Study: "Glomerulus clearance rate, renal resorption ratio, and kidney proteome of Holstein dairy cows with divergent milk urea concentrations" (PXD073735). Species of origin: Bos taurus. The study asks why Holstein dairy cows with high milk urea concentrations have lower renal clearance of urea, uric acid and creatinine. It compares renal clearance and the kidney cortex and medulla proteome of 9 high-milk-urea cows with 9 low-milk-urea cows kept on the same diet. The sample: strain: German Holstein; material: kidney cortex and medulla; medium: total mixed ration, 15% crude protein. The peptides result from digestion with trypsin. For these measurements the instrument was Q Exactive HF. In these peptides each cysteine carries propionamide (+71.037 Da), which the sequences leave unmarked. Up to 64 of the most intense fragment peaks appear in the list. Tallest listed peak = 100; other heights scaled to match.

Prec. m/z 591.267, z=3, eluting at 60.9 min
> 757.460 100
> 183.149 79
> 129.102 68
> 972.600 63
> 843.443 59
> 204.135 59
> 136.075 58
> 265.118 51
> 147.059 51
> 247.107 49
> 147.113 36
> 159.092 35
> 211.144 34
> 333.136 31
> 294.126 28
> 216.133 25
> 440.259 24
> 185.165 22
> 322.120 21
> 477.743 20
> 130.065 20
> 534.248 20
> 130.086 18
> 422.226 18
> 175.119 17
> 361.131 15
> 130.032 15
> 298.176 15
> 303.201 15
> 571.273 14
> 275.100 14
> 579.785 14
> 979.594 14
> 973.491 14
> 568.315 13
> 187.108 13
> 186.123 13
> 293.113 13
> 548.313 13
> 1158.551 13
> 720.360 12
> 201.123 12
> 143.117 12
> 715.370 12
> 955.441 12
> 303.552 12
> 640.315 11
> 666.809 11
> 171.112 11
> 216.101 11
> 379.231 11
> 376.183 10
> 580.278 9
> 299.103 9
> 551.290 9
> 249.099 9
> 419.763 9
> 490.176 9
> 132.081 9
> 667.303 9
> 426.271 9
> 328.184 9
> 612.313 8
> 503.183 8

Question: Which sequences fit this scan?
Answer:
1) EYFCWEGAFQHVGK, confident

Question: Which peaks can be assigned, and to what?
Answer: 129.102: y1-H2O; 130.086: y1-NH3; 136.075: immonium Y; 147.113: y1; 159.092: immonium W; 186.123: y2-H2O; 187.108: y2-NH3; 204.135: y2; 265.118: a2; 275.100: b2-H2O; 293.113: b2; 303.201: y3; 422.226: y8^2; 440.259: y4; 477.743: y9-H2O^2; 490.176: internal CWE; 551.290: y5-NH3; 568.315: y5; 571.273: y10-NH3^2; 579.785: y10^2; 666.809: y11^2; 843.443: y8; 1158.551: y10

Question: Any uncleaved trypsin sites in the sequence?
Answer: No missed sites.

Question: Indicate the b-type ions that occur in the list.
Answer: b2.

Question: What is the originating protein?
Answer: Elongation factor 1-gamma (EEF1G, Q3SZV3), residues 418 to 431; the same sequence is also encoded elsewhere (other genes: 1).